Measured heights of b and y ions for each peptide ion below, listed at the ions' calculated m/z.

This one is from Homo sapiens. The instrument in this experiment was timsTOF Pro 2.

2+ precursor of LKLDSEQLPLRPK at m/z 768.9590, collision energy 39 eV
```text
[355.270, 100] [b3]
[400.267, 48] [y3]
[610.404, 24] [y5]
[686.372, 42] [b6]
[723.488, 56] [y6]
[980.589, 100] [y8]
[1067.621, 40] [y9]
[1182.648, 42] [y10]
[1295.732, 88] [y11]
```

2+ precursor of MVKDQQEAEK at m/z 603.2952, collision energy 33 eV
```text
[276.155, 11] [y2]
[347.193, 19] [y3]
[474.238, 25] [b4]
[476.235, 60] [y4]
[602.297, 35] [b5]
[604.294, 43] [y5]
[730.355, 20] [b6]
[732.352, 61] [y6]
[847.379, 100] [y7]
[859.398, 21] [b7]
[975.474, 42] [y8]
[1059.478, 41] [b9]
```

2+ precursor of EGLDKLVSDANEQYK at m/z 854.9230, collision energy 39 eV
```text
[415.182, 21] [b4]
[543.277, 47] [b5]
[567.277, 58] [y4]
[656.361, 28] [b6]
[681.320, 13] [y5]
[752.357, 47] [y6]
[755.430, 11] [b7]
[842.462, 29] [b8]
[867.384, 11] [y7]
[954.416, 100] [y8]
[957.489, 26] [b9]
[1053.485, 53] [y9]
[1166.569, 25] [y10]
[1399.670, 62] [b13]
```